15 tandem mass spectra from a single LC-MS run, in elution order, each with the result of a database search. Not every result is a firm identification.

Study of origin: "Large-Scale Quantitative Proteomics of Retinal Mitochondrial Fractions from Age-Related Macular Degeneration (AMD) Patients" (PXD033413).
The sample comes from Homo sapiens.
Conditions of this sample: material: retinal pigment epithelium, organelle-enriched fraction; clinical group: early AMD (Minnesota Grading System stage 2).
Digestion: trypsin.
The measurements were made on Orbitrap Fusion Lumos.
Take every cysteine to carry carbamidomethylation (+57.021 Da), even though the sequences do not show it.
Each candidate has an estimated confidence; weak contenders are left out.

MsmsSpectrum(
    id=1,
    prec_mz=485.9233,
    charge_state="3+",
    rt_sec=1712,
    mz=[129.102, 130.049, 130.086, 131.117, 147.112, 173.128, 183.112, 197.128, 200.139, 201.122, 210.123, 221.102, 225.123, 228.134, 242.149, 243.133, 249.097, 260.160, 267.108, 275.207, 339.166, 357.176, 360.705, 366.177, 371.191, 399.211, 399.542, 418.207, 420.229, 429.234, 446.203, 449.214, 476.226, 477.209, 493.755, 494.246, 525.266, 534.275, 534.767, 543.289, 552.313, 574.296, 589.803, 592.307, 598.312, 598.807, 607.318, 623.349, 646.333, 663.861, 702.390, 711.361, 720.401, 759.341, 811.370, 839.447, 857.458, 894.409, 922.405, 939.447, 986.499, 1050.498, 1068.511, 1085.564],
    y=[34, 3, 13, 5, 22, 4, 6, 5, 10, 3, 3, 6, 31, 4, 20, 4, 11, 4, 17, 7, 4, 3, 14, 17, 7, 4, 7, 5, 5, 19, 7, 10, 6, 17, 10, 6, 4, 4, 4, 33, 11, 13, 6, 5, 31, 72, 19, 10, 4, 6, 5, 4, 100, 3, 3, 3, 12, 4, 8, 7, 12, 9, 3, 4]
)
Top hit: [Acetyl]-SIQVEHPAGGYKK (prob. 0.99)
Monoisotopic mass: 1454.7518 Da
Share of listed intensity explained: 77%
Peak annotations:
| m/z | ion |
|---|---|
| 129.102 | y1-H2O |
| 130.049 | b1 |
| 130.086 | y1-NH3 |
| 147.112 | y1 |
| 200.139 | internal QV-CO |
| 225.123 | b2-H2O |
| 228.134 | internal QV |
| 242.149 | internal IQ |
| 243.133 | b2 |
| 249.097 | internal EH-H2O |
| 267.108 | internal EH |
| 275.207 | y2 |
| 339.166 | internal QVE-H2O |
| 357.176 | internal QVE |
| 360.705 | y7++ |
| 366.177 | internal VEH |
| 371.191 | b3 |
| 429.234 | y8++ |
| 446.203 | internal PAGGY |
| 493.755 | y9++ |
| 543.289 | y10++ |
| 552.313 | y5 |
| 574.296 | internal PAGGYK |
| 598.312 | y11-H2O++ |
| 598.807 | y11-NH3++ |
| 607.318 | y11++ |
| 623.349 | y6 |
| 663.861 | y12++ |
| 720.401 | y7 |
| 857.458 | y8 |
| 986.499 | y9 |
| 1085.564 | y10 |

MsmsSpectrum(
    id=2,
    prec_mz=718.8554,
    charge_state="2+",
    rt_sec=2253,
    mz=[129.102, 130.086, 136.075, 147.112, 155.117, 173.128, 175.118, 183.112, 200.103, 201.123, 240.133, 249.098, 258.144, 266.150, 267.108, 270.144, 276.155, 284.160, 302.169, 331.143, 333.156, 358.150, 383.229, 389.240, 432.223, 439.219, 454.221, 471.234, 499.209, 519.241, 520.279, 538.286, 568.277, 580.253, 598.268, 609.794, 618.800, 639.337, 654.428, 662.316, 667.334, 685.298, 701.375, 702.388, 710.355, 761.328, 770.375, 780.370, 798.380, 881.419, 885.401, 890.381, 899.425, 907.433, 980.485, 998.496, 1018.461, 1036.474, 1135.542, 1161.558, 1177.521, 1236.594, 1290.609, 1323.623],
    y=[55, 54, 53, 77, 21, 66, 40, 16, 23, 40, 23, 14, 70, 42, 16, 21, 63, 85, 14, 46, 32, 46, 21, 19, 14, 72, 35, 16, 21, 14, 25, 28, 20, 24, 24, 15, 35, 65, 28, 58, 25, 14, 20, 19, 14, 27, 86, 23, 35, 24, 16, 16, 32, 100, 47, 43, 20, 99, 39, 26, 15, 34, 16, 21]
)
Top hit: LSTVEHMTVYEK (prob. 0.99)
Monoisotopic mass: 1435.7017 Da
Share of listed intensity explained: 74%
Peak annotations:
| m/z | ion |
|---|---|
| 129.102 | y1-H2O |
| 130.086 | y1-NH3 |
| 136.075 | imm. Y |
| 147.112 | y1 |
| 173.128 | a2 |
| 183.112 | b2-H2O |
| 201.123 | b2 |
| 249.098 | internal EH-H2O |
| 258.144 | y2-H2O |
| 267.108 | internal EH |
| 276.155 | y2 |
| 284.160 | b3-H2O |
| 302.169 | b3 |
| 383.229 | b4-H2O |
| 439.219 | y3 |
| 454.221 | y7++ |
| 520.279 | y4-H2O |
| 538.286 | y4 |
| 568.277 | y9++ |
| 609.794 | y10-H2O++ |
| 618.800 | y10++ |
| 639.337 | y5 |
| 662.316 | y11++ |
| 667.334 | b6 |
| 770.375 | y6 |
| 780.370 | b7-H2O |
| 798.380 | b7 |
| 881.419 | b8-H2O |
| 899.425 | b8 |
| 907.433 | y7 |
| 980.485 | b9-H2O |
| 998.496 | b9 |
| 1018.461 | y8-H2O |
| 1036.474 | y8 |
| 1135.542 | y9 |
| 1161.558 | b10 |
| 1236.594 | y10 |
| 1290.609 | b11 |
| 1323.623 | y11 |

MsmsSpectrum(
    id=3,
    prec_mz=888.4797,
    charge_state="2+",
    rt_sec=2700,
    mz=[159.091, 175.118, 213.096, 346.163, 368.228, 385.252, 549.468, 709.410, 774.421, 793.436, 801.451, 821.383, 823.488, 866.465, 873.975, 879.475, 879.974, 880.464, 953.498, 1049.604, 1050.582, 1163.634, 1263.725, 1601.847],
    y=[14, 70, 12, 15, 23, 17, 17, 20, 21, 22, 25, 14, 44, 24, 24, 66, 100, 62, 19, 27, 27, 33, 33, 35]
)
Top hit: SSPSHTISRPIPMPIR (prob. 0.90)
Monoisotopic mass: 1774.9512 Da
Share of listed intensity explained: 67%
Peak annotations:
| m/z | ion |
|---|---|
| 175.118 | y1 |
| 368.228 | y3-NH3 |
| 385.252 | y3 |
| 709.410 | y12++ |
| 801.451 | y14++ |
| 823.488 | y7 |
| 879.475 | precursor-H2O++ |
| 879.974 | precursor-NH3++ |
| 953.498 | b9 |
| 1049.604 | y9-NH3 |
| 1163.634 | b11 |
| 1263.725 | y11-NH3 |
| 1601.847 | b15 |

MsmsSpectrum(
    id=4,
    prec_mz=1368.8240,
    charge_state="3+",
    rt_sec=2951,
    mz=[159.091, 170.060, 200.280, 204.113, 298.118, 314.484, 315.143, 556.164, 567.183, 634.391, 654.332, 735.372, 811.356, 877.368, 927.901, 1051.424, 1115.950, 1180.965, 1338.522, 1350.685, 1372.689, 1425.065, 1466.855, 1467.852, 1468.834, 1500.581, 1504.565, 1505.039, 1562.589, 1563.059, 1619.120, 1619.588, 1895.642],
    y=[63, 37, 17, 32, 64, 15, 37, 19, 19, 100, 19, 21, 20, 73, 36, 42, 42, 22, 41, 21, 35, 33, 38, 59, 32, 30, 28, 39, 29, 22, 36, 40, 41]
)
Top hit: WQCDYDNDCGDNSDEESCTPRPCSESEFSCANGR (prob. 0.90)
Monoisotopic mass: 4103.4629 Da
Share of listed intensity explained: 48%
Peak annotations:
| m/z | ion |
|---|---|
| 159.091 | imm. W |
| 298.118 | b2-NH3 |
| 315.143 | b2 |
| 567.183 | internal QCDY |
| 811.356 | y7 |
| 877.368 | y15++ |
| 927.901 | y16++ |
| 1051.424 | y18++ |
| 1115.950 | y19++ |
| 1338.522 | y23++ |
| 1500.581 | y13 |
| 1504.565 | y26++ |
| 1619.120 | y28++ |
| 1895.642 | y32++ |

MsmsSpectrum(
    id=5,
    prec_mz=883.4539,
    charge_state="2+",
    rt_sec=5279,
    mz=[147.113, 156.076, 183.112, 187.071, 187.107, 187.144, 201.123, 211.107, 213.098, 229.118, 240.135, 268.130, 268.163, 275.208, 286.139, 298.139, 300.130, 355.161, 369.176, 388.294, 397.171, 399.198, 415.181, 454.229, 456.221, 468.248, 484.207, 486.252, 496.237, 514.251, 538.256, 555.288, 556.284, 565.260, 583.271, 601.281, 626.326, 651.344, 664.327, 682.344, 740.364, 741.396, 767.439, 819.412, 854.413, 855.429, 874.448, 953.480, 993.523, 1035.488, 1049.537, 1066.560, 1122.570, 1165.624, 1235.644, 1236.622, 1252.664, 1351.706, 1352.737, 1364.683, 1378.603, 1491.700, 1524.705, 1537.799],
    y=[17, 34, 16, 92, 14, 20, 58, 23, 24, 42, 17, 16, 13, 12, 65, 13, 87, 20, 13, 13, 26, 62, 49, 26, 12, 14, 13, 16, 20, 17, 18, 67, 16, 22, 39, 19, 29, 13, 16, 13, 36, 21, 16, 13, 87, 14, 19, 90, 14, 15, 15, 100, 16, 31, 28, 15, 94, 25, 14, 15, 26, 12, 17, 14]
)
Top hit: KLCELEDFVEDLKK (prob. 0.90)
Monoisotopic mass: 1764.8968 Da
Share of listed intensity explained: 13%
Peak annotations:
| m/z | ion |
|---|---|
| 147.113 | y1 |
| 275.208 | y2 |
| 388.294 | y3 |
| 626.326 | b5-H2O |
| 819.412 | y13++ |
| 874.448 | precursor-H2O++ |
| 993.523 | y8 |
| 1035.488 | b8 |
| 1122.570 | y9 |
| 1235.644 | y10 |
| 1364.683 | y11 |
| 1378.603 | b11 |
| 1491.700 | b12 |
| 1524.705 | y12 |

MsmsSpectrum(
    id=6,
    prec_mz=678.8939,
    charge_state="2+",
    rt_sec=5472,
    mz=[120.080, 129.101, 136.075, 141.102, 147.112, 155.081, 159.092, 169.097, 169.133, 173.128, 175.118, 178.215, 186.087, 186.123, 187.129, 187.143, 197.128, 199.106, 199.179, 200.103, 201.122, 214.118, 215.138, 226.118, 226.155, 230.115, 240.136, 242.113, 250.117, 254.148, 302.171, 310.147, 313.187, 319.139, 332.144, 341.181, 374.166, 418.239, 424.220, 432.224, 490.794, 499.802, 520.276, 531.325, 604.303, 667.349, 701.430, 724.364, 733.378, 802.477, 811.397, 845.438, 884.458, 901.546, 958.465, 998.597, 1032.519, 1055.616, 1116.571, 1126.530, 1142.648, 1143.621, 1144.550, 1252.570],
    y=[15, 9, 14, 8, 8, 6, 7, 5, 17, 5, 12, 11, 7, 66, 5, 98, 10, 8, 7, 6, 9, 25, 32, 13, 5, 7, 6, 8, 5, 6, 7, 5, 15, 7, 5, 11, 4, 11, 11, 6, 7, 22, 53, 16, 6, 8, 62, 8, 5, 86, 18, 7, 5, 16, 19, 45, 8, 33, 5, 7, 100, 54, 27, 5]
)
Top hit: TLSGPVTGLLATAR (prob. 0.99)
Monoisotopic mass: 1355.7773 Da
Share of listed intensity explained: 53%
Peak annotations:
| m/z | ion |
|---|---|
| 155.081 | internal GP |
| 173.128 | internal LS-CO |
| 175.118 | y1 |
| 187.143 | a2 |
| 197.128 | b2-H2O |
| 201.122 | internal LS |
| 215.138 | b2 |
| 242.113 | internal SGP |
| 254.148 | internal GPV |
| 302.171 | b3 |
| 341.181 | b4-H2O |
| 418.239 | y4 |
| 490.794 | y10-H2O++ |
| 499.802 | y10++ |
| 531.325 | y5 |
| 701.430 | y7 |
| 802.477 | y8 |
| 901.546 | y9 |
| 998.597 | y10 |
| 1055.616 | y11 |
| 1142.648 | y12 |

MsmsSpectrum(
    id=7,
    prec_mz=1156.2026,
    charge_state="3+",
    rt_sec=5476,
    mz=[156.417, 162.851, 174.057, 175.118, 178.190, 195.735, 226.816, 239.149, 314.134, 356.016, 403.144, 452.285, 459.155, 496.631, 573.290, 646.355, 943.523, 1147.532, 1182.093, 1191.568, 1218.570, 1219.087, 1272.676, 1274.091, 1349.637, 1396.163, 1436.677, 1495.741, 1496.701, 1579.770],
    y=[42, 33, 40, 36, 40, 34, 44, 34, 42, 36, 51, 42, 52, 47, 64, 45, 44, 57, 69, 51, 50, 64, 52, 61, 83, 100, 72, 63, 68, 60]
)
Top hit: [Acetyl]-MESSPESLQPLEHGVAAGPASGTGSSQEGLQETR (prob. 0.60)
Peak annotations:
| m/z | ion |
|---|---|
| 174.057 | b1 |
| 175.118 | y1 |
| 314.134 | internal SPE |
| 459.155 | b4-H2O |
| 646.355 | y5 |
| 1191.568 | y11 |
| 1218.570 | y25++ |
| 1274.091 | y26-NH3++ |
| 1349.637 | y13 |
| 1436.677 | y14 |
| 1495.741 | y30++ |

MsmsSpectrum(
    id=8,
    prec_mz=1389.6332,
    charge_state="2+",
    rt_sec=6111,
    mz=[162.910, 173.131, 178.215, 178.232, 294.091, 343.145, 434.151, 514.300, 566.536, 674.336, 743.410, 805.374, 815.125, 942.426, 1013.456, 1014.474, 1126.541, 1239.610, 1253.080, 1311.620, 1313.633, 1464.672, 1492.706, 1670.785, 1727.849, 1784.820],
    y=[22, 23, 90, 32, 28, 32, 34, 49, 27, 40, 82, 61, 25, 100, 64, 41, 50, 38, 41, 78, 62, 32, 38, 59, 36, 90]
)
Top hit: ICCIGAGYVGGPTCSVIAHMCPEIR (prob. 0.90)
Monoisotopic mass: 2777.2580 Da
Share of listed intensity explained: 46%
Peak annotations:
| m/z | ion |
|---|---|
| 434.151 | b3 |
| 514.300 | y4 |
| 674.336 | y5 |
| 805.374 | y6 |
| 942.426 | y7 |
| 1013.456 | y8 |
| 1126.541 | y9 |
| 1253.080 | y23++ |
| 1670.785 | y14 |
| 1784.820 | y16 |

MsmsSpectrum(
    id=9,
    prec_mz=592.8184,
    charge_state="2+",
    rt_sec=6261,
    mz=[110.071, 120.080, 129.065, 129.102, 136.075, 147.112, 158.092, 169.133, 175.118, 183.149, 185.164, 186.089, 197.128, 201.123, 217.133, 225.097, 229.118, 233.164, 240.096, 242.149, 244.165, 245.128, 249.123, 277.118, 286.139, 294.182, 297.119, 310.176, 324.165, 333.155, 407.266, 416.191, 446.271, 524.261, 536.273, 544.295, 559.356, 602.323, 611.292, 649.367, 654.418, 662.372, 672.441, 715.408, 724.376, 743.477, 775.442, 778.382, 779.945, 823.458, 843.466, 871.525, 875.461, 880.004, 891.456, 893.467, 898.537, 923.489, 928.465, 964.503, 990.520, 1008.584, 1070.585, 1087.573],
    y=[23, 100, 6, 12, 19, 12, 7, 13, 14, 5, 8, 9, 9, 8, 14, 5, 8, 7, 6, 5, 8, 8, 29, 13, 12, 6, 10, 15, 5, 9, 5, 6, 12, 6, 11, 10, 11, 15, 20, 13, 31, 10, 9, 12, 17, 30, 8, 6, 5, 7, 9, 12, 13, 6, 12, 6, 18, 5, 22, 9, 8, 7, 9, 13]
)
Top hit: SHIPTLPYEK (prob. 0.60)
Peak annotations:
| m/z | ion |
|---|---|
| 110.071 | imm. H |
| 129.102 | y1-H2O |
| 136.075 | imm. Y |
| 147.112 | y1 |
| 225.097 | b2 |
| 536.273 | b5 |
| 649.367 | b6 |
| 891.456 | b8-H2O |

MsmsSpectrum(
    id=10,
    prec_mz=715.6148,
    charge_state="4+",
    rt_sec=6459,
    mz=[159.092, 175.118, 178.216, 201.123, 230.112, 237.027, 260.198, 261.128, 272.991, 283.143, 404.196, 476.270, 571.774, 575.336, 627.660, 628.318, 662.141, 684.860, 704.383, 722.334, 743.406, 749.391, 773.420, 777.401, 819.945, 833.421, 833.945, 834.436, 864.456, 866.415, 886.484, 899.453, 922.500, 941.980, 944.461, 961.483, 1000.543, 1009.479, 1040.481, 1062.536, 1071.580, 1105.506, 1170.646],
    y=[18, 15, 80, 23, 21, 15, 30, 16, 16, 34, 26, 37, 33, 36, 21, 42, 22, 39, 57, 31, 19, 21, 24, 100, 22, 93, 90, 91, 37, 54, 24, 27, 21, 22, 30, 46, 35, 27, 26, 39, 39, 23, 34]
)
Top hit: KSIPDTYAEHLIAGGLMTQEEVSEIK (prob. 0.90)
Monoisotopic mass: 2858.4372 Da
Share of listed intensity explained: 48%
Peak annotations:
| m/z | ion |
|---|---|
| 201.123 | internal SI |
| 230.112 | internal TQ |
| 260.198 | y2 |
| 476.270 | y4 |
| 571.774 | b10++ |
| 575.336 | y5 |
| 628.318 | b11++ |
| 684.860 | b12++ |
| 704.383 | y6 |
| 777.401 | b15++ |
| 833.421 | y7 |
| 833.945 | b16++ |
| 899.453 | b17++ |
| 944.461 | y8-NH3 |
| 961.483 | y8 |
| 1062.536 | y9 |

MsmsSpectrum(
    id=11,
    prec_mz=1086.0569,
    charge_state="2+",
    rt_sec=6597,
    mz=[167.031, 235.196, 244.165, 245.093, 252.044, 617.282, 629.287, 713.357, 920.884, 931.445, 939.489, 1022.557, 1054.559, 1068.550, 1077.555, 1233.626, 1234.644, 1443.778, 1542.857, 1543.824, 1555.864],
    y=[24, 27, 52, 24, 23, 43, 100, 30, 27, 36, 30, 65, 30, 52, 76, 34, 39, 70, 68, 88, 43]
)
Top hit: ERVEDVPIPIYFPPESQR (prob. 0.60)
Peak annotations:
| m/z | ion |
|---|---|
| 629.287 | b5 |
| 713.357 | y6 |
| 1077.555 | precursor-NH3++ |
| 1233.626 | y10 |
| 1443.778 | y12 |
| 1542.857 | y13 |

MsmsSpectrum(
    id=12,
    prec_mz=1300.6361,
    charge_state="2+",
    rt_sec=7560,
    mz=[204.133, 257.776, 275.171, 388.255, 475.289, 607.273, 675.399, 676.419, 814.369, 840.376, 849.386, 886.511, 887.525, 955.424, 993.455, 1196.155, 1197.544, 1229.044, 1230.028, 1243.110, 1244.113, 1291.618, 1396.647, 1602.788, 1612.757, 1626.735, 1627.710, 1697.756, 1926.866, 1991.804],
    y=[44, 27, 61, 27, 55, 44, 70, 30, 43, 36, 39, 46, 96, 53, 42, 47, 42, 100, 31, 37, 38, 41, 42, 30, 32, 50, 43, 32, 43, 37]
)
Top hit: DRPVAGEDDLEQATEALDSISLAGK (prob. 0.99)
Monoisotopic mass: 2599.2613 Da
Share of listed intensity explained: 46%
Peak annotations:
| m/z | ion |
|---|---|
| 204.133 | y2 |
| 275.171 | y3 |
| 388.255 | y4 |
| 475.289 | y5 |
| 675.399 | y7 |
| 840.376 | b8 |
| 849.386 | b16++ |
| 955.424 | b9 |
| 1197.544 | b11 |
| 1243.110 | y24++ |
| 1291.618 | precursor-H2O++ |
| 1396.647 | b13 |
| 1626.735 | b15 |
| 1697.756 | b16 |

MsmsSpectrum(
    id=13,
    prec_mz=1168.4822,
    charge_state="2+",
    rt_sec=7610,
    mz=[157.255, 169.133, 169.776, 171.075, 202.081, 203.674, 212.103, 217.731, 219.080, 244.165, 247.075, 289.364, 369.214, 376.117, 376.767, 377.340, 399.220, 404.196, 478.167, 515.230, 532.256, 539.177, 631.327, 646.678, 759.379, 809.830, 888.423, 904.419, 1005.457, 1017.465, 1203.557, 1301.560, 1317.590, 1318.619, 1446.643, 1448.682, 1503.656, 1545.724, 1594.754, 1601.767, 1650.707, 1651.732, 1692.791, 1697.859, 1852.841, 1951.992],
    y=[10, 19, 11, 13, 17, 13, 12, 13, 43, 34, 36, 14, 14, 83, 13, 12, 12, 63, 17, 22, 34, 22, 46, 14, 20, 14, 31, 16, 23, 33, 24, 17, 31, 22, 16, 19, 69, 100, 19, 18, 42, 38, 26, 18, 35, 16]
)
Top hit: DMEYFFGENWEEQVQCPK (prob. 0.99)
Monoisotopic mass: 2334.9562 Da
Share of listed intensity explained: 53%
Peak annotations:
| m/z | ion |
|---|---|
| 219.080 | a2 |
| 244.165 | y2 |
| 247.075 | b2 |
| 376.117 | b3 |
| 404.196 | y3 |
| 515.230 | y4-NH3 |
| 532.256 | y4 |
| 539.177 | b4 |
| 631.327 | y5 |
| 759.379 | y6 |
| 888.423 | y7 |
| 1017.465 | y8 |
| 1203.557 | y9 |
| 1317.590 | y10 |
| 1446.643 | y11 |
| 1503.656 | y12 |
| 1650.707 | y13 |

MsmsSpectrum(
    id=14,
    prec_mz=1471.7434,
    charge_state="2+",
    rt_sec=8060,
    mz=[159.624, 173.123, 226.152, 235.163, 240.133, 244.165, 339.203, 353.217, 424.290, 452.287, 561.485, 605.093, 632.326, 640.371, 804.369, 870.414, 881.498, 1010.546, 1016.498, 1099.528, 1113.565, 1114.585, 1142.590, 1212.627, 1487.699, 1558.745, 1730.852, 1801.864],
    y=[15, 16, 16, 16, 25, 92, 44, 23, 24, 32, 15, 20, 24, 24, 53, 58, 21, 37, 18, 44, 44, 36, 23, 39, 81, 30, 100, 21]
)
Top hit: LPAAVSTLQEMAPGTTFNPVIGDSSVDPK (prob. 0.90)
Monoisotopic mass: 2941.4743 Da
Share of listed intensity explained: 65%
Peak annotations:
| m/z | ion |
|---|---|
| 226.152 | y2-H2O |
| 240.133 | internal PAA |
| 244.165 | y2 |
| 339.203 | internal PAAV |
| 353.217 | b4 |
| 424.290 | a5 |
| 452.287 | b5 |
| 632.326 | y6 |
| 640.371 | b7 |
| 804.369 | y8 |
| 881.498 | b9 |
| 1010.546 | b10 |
| 1113.565 | y11 |
| 1212.627 | b12 |
| 1558.745 | y15-H2O |
| 1730.852 | y17 |
| 1801.864 | y18 |

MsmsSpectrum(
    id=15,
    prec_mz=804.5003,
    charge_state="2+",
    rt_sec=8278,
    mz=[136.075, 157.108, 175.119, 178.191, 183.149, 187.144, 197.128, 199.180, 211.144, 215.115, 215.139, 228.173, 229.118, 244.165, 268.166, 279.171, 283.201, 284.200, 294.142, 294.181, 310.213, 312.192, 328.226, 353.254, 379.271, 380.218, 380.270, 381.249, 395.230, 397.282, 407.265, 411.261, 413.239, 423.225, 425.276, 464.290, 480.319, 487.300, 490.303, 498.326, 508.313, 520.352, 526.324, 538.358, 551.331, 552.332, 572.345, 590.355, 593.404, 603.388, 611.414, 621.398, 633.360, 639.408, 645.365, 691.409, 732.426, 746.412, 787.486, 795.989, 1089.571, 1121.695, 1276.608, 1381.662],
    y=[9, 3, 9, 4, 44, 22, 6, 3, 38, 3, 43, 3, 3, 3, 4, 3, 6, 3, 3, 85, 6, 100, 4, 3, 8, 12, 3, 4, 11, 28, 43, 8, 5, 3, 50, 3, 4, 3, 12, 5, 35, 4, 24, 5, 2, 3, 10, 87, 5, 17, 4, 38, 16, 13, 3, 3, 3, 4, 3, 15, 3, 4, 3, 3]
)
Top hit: RGQVLILLVEQALR (prob. 0.45)
Peak annotations:
| m/z | ion |
|---|---|
| 157.108 | y1-H2O |
| 175.119 | y1 |
| 487.300 | y4 |
| 795.989 | precursor-NH3++ |
| 1121.695 | b10 |